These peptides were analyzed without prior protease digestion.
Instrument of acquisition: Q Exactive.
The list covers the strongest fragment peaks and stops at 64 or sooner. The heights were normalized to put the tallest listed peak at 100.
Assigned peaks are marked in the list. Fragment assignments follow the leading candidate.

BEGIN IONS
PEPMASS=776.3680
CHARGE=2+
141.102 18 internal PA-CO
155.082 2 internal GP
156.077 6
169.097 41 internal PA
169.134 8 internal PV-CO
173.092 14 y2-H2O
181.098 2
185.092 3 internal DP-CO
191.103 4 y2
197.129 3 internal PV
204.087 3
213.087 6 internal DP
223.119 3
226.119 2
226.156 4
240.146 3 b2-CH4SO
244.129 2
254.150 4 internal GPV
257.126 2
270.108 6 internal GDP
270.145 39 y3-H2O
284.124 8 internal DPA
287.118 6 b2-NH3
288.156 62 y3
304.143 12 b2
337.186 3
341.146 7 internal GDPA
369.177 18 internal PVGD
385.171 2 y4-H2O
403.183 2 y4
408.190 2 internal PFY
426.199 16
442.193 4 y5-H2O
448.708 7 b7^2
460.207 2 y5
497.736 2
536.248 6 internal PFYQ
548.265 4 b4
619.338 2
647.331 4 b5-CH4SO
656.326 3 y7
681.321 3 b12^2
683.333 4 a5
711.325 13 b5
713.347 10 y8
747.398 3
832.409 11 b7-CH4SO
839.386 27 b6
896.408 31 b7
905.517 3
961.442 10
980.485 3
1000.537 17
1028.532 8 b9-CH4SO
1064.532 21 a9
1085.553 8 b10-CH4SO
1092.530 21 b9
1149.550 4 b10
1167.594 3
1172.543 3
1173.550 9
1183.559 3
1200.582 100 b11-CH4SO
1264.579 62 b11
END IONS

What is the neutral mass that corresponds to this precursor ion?
1550.721 Da. Working: subtract the proton mass 1.00728 from the m/z, then multiply by 2.

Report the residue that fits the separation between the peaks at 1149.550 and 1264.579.
Subtraction gives 115.029, which matches the residue mass of aspartate (D) (115.027).

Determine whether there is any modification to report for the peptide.
Yes. The peptide carries the following: oxidation on M1.

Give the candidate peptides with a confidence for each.
M(+15.99)RPFYQGPVGDPAT [0.99]

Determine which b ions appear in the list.
b2, b4, b5, b6, b7, b9, b10, b11 and b12.

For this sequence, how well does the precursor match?
m/z calculated: 776.3667. Resulting error: +1.7 ppm.